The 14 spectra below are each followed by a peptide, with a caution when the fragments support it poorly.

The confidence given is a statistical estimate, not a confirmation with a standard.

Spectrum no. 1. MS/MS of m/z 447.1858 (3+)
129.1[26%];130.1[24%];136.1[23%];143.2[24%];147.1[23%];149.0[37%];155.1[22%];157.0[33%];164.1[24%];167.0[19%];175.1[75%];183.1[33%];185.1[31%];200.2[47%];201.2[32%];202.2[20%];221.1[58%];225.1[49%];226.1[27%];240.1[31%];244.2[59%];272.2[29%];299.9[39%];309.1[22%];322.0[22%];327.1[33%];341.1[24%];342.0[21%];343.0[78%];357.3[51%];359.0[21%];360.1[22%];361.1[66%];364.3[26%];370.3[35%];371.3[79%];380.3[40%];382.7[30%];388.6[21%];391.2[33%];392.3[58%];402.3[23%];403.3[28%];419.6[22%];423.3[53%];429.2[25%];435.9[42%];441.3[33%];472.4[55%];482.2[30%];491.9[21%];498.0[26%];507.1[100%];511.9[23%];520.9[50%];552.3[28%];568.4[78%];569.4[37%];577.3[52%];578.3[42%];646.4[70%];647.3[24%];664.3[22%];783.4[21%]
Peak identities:
- y1, 175.1
- y3, 391.2
- y4, 577.3
- y9+++, 380.3
- y6-H3PO4, 783.4
Best hit: SNGLSHS[Phospho]WSER
Assignment confidence: 60%
Alternative assignments: SNGLS[Phospho]HSWSER, probability 35%
Species: Mus musculus

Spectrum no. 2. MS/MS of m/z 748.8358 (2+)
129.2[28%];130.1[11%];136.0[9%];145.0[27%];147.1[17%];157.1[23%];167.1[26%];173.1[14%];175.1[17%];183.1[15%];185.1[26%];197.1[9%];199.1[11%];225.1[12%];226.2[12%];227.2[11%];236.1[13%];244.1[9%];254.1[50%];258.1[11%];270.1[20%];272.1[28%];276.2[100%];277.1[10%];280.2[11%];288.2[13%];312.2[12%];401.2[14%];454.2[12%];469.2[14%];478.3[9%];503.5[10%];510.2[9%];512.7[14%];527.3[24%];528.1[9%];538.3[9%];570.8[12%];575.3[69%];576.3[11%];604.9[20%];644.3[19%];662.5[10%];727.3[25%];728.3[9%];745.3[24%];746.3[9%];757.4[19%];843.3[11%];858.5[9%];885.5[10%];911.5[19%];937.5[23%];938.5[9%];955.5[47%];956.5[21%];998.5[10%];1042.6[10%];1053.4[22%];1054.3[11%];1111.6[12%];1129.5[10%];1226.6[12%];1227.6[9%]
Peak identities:
- y1, 175.1
- y2, 276.2
- y4, 478.3
- y5, 575.3
- y7, 843.3
- y8, 956.5
- y9, 1053.4
- y9++, 527.3
- y10++, 570.8
- b2, 173.1
- b3, 270.1
- y1-H2O, 157.1
- y2-H2O, 258.1
- y6-H3PO4, 644.3
- y7-H3PO4, 745.3
- y8-H3PO4, 858.5
- y9-H3PO4, 955.5
- y10-H3PO4, 1042.6
- y11-H3PO4, 1129.5
- y12-H3PO4, 1226.6
- a2, 145.0
- y5 isotope, 576.3
- y7-H3PO4 isotope, 746.3
- y9 isotope, 1054.3
Best hit: TAPSSPLTS[Phospho]PSDTR
Assignment confidence: 90%
Alternative assignments: TAPSSPLT[Phospho]SPSDTR, probability 5%
Bonds covered: 10 of 13
Species: Mus musculus
Order not fixed by the main ion series: T1-A2, T8-S9, S11-D12

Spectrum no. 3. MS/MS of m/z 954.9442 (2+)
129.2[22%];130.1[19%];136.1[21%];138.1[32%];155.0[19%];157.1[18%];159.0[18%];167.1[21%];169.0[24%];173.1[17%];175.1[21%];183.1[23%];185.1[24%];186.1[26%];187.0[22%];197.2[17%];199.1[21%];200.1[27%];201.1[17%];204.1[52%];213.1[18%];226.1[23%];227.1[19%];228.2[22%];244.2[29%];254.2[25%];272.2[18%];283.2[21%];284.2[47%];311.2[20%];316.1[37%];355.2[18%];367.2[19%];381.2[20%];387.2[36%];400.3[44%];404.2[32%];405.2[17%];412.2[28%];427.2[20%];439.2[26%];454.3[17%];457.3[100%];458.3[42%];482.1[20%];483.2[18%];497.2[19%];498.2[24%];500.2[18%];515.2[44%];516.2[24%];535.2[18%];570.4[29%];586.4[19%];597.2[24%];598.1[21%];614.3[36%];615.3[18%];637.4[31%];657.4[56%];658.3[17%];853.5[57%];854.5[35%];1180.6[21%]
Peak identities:
- y2, 204.1
- y4, 400.3
- y5, 457.3
- y6, 570.4
- y7, 657.4
- y9, 853.5
- y9++, 427.2
- b4, 405.2
- y1-H2O, 129.2
- y2-H2O, 186.1
- y5-H2O, 439.2
- b3-H2O, 316.1
- b4-H2O, 387.2
- b5-H2O, 515.2
- b6-H2O, 614.3
- y5 isotope, 458.3
- y7 isotope, 658.3
- y9 isotope, 854.5
Best hit: MSDAQVQT[Phospho]DPVSIGPVGK
Assignment confidence: 80%
Alternative assignments: MS[Phospho]DAQVQTDPVSIGPVGK, probability 10%
Species: Mus musculus

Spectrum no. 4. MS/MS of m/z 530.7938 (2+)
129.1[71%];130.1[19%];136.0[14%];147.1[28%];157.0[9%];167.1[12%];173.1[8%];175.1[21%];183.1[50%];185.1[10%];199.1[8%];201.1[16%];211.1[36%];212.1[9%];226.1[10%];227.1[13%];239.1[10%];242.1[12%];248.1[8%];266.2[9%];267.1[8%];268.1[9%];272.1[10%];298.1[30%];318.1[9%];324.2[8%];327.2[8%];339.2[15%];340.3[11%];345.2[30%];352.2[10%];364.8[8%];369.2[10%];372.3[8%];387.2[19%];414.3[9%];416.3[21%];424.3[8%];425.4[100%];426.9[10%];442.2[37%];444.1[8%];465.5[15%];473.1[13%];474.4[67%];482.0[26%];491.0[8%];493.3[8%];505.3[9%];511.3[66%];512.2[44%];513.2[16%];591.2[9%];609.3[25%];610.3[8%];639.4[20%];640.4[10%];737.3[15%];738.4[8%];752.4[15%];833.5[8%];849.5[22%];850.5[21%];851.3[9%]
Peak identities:
- y1, 147.1
- y2, 248.1
- y3, 345.2
- y4, 512.2
- y5, 609.3
- y6, 737.3
- y6++, 369.2
- y7, 850.5
- y8++, 474.4
- b2, 211.1
- b3, 324.2
- y1-H2O, 129.1
- y3-H2O, 327.2
- y4-H3PO4, 414.3
- y5-H3PO4, 511.3
- y5-H2O, 591.2
- y6-H3PO4, 639.4
- y7-H3PO4, 752.4
- y8-H3PO4, 849.5
- y8-H3PO4++, 425.4
- a2, 183.1
- prec-H3PO4++, 482.0
- y4 isotope, 513.2
- y5 isotope, 610.3
- y6-H3PO4 isotope, 640.4
- y6 isotope, 738.4
- y7 isotope, 851.3
Best hit: IPLKPS[Phospho]PTK
Assignment confidence: 99%
Bonds covered: 8 of 8
Species: Mus musculus
Order not fixed by the main ion series: none

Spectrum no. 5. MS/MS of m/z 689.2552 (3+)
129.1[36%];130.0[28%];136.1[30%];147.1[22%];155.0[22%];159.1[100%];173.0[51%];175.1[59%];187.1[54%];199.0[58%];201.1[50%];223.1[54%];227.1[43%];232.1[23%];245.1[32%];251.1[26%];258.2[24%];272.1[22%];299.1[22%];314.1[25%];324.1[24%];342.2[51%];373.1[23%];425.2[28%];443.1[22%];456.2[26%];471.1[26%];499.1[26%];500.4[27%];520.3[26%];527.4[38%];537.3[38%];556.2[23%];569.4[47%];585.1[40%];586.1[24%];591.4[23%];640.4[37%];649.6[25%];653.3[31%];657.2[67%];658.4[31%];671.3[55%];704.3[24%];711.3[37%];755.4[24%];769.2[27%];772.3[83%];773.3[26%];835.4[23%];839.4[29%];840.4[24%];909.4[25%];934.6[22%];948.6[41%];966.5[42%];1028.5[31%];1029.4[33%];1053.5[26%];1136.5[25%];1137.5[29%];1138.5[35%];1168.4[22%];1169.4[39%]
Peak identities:
- y1, 175.1
- y3, 425.2
- y4, 556.2
- y5, 657.2
- y6, 772.3
- y7, 909.4
- y9, 1053.5
- y9++, 527.4
- y10, 1168.4
- y10++, 585.1
- y11++, 649.6
- y14++, 835.4
- b13++, 755.4
- y16-H3PO4++, 934.6
- imm. Y, 136.1
- y5 isotope, 658.4
- y6 isotope, 773.3
Best hit: VS[Phospho]EDEQEDSGHDTMSYR picked at isotope +1
Assignment confidence: 90%
Alternative assignments: VSEDEQEDS[Phospho]GHDTMSYR picked at isotope +1, probability 5%
Bonds covered: 10 of 16
Species: Mus musculus
Order not fixed by the main ion series: V1-E3, D4-Q6, S9-G10, S15-Y16

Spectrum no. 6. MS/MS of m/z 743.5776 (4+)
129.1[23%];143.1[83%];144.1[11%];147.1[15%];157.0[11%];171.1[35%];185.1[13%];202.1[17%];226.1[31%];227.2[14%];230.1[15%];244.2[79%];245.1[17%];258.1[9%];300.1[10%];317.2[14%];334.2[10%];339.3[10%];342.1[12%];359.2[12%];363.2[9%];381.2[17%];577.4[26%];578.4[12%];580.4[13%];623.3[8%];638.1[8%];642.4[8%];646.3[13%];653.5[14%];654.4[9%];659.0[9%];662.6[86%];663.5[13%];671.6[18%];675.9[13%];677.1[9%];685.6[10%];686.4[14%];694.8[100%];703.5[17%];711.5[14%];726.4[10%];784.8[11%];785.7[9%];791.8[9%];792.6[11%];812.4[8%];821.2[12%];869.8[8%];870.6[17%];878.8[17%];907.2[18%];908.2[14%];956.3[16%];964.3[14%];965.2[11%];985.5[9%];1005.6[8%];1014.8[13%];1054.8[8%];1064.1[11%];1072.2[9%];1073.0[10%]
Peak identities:
- y1, 147.1
- y2, 244.2
- y3, 381.2
- y5, 577.4
- y11++, 659.0
- y13++, 791.8
- y15++, 869.8
- b2, 171.1
- b3, 258.1
- b14++, 694.8
- y2-H2O, 226.1
- y3-H2O, 363.2
- y6-H3PO4, 646.3
- y20-H3PO4++, 1072.2
- a2, 143.1
- a3, 230.1
- y5 isotope, 578.4
Best hit: AVSNDNEDTNGDGVHEITSRDS[Phospho]PVHPK picked at isotope +1
Assignment confidence: 80%
Alternative assignments: AVSNDNEDTNGDGVHEITS[Phospho]RDSPVHPK picked at isotope +1, probability 10%; AVSNDNEDTNGDGVHEIT[Phospho]SRDSPVHPK picked at isotope +1, probability 5%
Species: Mus musculus

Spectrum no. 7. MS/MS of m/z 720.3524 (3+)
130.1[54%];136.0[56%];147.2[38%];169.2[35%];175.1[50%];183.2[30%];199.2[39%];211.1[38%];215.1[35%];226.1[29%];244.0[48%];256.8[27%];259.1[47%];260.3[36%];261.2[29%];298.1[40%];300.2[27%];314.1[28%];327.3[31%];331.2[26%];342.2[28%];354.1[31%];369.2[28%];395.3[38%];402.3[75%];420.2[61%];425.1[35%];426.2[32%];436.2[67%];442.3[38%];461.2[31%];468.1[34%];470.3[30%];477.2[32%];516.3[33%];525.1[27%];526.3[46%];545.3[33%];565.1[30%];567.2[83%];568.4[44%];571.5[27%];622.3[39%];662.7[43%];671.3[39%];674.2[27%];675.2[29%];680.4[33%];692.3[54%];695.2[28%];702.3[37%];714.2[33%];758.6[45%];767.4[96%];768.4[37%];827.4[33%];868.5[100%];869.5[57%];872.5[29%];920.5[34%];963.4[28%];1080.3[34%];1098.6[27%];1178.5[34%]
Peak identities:
- y1, 175.1
- y4, 420.2
- y5, 567.2
- y6, 680.4
- y7, 767.4
- y8, 868.5
- b2, 244.0
- b3, 425.1
- b8, 920.5
- b9++, 525.1
- b10, 1178.5
- b2-H2O, 226.1
- y7 isotope, 768.4
- y8 isotope, 869.5
Best hit: SRT[Phospho]PTSPLEELTSLFTSGR
Assignment confidence: 65%
Alternative assignments: SRTPTS[Phospho]PLEELTSLFTSGR, probability 15%; S[Phospho]RTPTSPLEELTSLFTSGR, probability 10%
Species: Mus musculus

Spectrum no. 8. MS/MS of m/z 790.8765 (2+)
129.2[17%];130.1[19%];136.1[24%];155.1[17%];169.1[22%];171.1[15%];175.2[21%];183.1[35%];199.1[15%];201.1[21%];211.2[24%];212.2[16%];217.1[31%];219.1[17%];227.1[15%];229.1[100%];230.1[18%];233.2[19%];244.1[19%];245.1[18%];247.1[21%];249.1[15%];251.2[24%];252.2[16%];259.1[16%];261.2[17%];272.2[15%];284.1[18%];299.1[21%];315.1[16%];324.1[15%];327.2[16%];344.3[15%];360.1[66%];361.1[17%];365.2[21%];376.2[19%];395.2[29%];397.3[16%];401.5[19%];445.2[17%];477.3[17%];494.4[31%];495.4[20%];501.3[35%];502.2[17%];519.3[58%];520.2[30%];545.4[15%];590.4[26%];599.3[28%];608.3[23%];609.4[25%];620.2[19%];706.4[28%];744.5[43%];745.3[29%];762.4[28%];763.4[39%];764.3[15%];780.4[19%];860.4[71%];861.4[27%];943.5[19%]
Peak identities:
- y2, 244.1
- y5, 609.4
- y6, 706.4
- y7, 763.4
- y8, 860.4
- b2, 229.1
- b3, 360.1
- b5, 620.2
- y1-H2O, 129.2
- y1-NH3, 130.1
- y3-H3PO4, 327.2
- y6-H3PO4, 608.3
- y8-H3PO4, 762.4
- b2-H2O, 211.2
- a2, 201.1
- a4, 445.2
- b3 isotope, 361.1
- y7 isotope, 764.3
- y8 isotope, 861.4
Best hit: IDMIFTPGPPST[Phospho]PK
Assignment confidence: 85%
Alternative assignments: IDMIFTPGPPS[Phospho]TPK, probability 15%
Bonds covered: 8 of 13
Species: Mus musculus
Order not fixed by the main ion series: I1-D2, I4-F5, P10-T12, P13-K14

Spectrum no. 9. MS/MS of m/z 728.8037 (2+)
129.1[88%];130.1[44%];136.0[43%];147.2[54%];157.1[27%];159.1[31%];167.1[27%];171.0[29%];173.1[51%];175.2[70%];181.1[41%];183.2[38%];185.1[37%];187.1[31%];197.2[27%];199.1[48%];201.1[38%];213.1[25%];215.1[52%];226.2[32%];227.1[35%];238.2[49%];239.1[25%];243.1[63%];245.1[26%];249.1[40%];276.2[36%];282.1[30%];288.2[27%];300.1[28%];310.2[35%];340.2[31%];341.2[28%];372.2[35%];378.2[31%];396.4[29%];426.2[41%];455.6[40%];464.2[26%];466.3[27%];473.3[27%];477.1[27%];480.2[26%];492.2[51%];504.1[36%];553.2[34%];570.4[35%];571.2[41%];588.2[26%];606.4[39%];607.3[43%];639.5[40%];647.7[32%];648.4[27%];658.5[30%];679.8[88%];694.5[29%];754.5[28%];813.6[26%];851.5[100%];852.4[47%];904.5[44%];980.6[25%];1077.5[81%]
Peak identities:
- y1, 175.2
- y2, 276.2
- y4, 492.2
- y5, 607.3
- y6, 754.5
- y7, 851.5
- y7++, 426.2
- y8, 980.6
- y9, 1077.5
- b2, 199.1
- b4, 477.1
- y1-H2O, 157.1
- b3-H3PO4, 282.1
- b5-H2O, 588.2
- a2, 171.0
- prec-H3PO4++, 679.8
- y7 isotope, 852.4
Best hit: TPT[Phospho]PEPFDSETR
Assignment confidence: 80%
Alternative assignments: T[Phospho]PTPEPFDSETR, probability 20%
Species: Mus musculus

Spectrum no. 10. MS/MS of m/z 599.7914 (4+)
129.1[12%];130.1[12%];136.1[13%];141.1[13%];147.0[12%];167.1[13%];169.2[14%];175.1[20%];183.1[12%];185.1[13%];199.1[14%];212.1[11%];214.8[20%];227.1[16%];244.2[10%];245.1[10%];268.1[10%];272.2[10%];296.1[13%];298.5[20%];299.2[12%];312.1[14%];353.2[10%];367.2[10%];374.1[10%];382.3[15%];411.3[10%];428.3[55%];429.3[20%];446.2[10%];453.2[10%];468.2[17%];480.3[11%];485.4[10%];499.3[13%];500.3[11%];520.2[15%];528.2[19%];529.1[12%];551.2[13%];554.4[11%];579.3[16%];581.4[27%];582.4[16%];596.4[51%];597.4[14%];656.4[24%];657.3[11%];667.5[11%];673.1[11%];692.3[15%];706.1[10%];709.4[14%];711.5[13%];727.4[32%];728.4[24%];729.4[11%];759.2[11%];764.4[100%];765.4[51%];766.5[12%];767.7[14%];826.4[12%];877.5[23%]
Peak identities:
- y1, 175.1
- y4, 428.3
- y4++, 214.8
- y5, 499.3
- y6, 596.4
- y7, 667.5
- y8, 764.4
- y9, 877.5
- y14++, 673.1
- b12++, 656.4
- b2-H3PO4, 167.1
- b5-H3PO4, 528.2
- b7-H3PO4, 727.4
- b8-H3PO4, 826.4
- b14-H3PO4++ or y21+++, 711.5
- y4 isotope, 429.3
- y6 isotope, 597.4
- y8 isotope, 765.4
Best hit: S[Phospho]PTMEQAVQTASAHLPAPAPVGR
Assignment confidence: 70%
Alternative assignments: SPT[Phospho]MEQAVQTASAHLPAPAPVGR, probability 15%; SPTMEQAVQTAS[Phospho]AHLPAPAPVGR, probability 5%
Species: Mus musculus

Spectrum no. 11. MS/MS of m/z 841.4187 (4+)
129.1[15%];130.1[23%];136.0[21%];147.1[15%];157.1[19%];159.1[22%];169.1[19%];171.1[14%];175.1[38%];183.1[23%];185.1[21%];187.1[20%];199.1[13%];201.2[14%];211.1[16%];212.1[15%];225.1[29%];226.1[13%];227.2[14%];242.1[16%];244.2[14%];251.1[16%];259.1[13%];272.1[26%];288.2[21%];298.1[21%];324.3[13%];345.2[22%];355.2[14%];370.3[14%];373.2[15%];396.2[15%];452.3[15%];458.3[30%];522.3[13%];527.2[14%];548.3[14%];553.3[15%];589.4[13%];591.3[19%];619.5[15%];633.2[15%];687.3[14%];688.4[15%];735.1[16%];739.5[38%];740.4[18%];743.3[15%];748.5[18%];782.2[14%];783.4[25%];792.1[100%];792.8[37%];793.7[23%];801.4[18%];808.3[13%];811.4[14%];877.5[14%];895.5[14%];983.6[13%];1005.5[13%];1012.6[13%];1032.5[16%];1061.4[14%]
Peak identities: no assignments
Best hit: not identified

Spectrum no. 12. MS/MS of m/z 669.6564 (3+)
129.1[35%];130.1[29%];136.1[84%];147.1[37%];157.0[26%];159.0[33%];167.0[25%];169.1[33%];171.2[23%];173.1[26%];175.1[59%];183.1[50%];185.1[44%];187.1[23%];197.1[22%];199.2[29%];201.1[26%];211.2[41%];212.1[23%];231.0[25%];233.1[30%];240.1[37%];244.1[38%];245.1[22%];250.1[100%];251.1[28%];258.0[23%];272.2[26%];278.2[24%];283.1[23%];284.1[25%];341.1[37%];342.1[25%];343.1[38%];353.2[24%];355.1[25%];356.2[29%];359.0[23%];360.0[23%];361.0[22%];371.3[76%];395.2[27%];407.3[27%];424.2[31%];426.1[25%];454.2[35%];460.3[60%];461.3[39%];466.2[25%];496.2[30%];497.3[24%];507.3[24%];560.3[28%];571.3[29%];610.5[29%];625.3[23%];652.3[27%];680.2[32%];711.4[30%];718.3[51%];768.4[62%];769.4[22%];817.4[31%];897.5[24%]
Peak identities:
- y1, 175.1
- y3, 371.3
- y16++, 817.4
- b2, 278.2
- y1-H2O, 157.0
- y3-H2O, 353.2
- y4-H3PO4, 454.2
- y8-H3PO4, 768.4
- y9-H3PO4, 897.5
- a2, 250.1
- y7-H3PO4 or y15-H3PO4++, 711.4
- imm. Y, 136.1
Best hit: NYPLPSPAATEGGSLT[Phospho]PVR
Assignment confidence: 99%
Bonds covered: 4 of 18
Species: Mus musculus
Order not fixed by the main ion series: N1-Y2, L4-T16, P17-V18

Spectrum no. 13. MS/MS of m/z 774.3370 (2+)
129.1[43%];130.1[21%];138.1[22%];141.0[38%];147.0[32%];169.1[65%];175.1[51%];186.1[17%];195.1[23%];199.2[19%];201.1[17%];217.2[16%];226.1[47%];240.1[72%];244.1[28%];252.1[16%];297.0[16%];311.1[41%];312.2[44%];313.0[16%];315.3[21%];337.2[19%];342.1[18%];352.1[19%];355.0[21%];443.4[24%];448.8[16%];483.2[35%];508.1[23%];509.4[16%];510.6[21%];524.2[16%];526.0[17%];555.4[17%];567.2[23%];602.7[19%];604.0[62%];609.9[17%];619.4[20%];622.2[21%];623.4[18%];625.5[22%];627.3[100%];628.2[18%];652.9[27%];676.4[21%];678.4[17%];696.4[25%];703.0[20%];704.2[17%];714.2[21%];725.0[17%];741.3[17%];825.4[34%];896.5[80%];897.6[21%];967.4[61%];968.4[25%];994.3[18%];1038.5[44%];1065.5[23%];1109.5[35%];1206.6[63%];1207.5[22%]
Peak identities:
- y1, 175.1
- y2, 312.2
- y5, 627.3
- y8, 994.3
- y9, 1065.5
- y11, 1207.5
- y12++, 652.9
- b3, 244.1
- b6, 483.2
- y6-H3PO4, 696.4
- y7-H3PO4, 825.4
- y8-H3PO4, 896.5
- y8-H3PO4++, 448.8
- y9-H3PO4, 967.4
- y10-H3PO4, 1038.5
- y11-H3PO4, 1109.5
- y11-H3PO4++, 555.4
- y12-H3PO4, 1206.6
- y12-H3PO4++, 604.0
- b3-H2O, 226.1
- y5 isotope, 628.2
- y8-H3PO4 isotope, 897.6
- y9-H3PO4 isotope, 968.4
Best hit: GSVPAAAAES[Phospho]PSMHR
Assignment confidence: 98%
Bonds covered: 7 of 14
Species: Mus musculus
Order not fixed by the main ion series: G1-V3, A8-S10, P11-M13

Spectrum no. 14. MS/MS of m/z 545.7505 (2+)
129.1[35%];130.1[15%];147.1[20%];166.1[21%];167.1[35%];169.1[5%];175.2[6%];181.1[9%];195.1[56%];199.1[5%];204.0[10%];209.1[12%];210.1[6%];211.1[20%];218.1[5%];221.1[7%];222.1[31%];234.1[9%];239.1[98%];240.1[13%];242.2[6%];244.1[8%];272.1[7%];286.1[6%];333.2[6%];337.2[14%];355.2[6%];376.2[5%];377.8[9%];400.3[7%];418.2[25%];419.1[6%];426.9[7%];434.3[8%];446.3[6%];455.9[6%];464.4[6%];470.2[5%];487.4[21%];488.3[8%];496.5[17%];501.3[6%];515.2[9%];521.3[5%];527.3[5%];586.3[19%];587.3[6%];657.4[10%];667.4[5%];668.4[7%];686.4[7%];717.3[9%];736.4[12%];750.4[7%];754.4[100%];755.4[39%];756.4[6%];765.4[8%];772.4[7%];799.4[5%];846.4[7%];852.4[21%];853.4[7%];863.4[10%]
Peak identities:
- y1, 147.1
- y2, 234.1
- y4, 418.2
- y8, 852.4
- y8++, 426.9
- b2, 239.1
- y1-H2O, 129.1
- y4-H2O, 400.3
- y5-H3PO4, 487.4
- y5-H3PO4++, 244.1
- y6-H3PO4, 586.3
- y7-H3PO4, 657.4
- y8-H3PO4, 754.4
- y8-H3PO4++, 377.8
- y9-H3PO4++, 446.3
- b2-H2O, 221.1
- b9-H3PO4, 846.4
- a2, 211.1
- y4 isotope, 419.1
- y6-H3PO4 isotope, 587.3
- y8 isotope, 853.4
Best hit: THPAVS[Phospho]PSSK
Assignment confidence: 98%
Bonds covered: 4 of 9
Species: Mus musculus
Order not fixed by the main ion series: T1-H2, P3-S6, P7-S8

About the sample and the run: The sample was prepared from Mus musculus. Analysis was carried out on Orbitrap Fusion Lumos. Fragment m/z values are accurate only to about 0.5.